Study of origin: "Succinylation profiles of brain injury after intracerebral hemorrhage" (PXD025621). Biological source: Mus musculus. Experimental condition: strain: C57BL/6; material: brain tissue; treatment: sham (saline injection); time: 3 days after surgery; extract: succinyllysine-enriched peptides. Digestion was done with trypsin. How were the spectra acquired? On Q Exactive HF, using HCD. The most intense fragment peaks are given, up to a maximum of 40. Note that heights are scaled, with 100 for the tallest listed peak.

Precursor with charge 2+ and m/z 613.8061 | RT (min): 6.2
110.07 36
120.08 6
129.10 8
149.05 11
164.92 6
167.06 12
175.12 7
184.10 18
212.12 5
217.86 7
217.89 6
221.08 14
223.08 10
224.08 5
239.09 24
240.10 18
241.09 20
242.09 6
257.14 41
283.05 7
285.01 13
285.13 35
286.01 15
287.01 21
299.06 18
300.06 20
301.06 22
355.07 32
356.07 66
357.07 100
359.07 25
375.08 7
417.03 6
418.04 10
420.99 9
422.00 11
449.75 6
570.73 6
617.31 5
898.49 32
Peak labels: 110.07 -> imm(H) | 120.08 -> imm(F) | 175.12 -> y1 | 257.14 -> a2 | 285.13 -> b2 | 617.31 -> y5
Putative IDs:
* HFPK[Succinyl]HAAYR - 0.90
Matched intensity: 18% | Backbone bonds with an ion: 3 of 8 | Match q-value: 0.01 | Protein: NADH dehydrogenase [ubiquinone] 1 alpha subcomplex subunit 5 (Ndufa5, Q9CPP6) | Residues: 37-45 | Stretches of unproven order: H1-F2, P3-K4, H5-Y8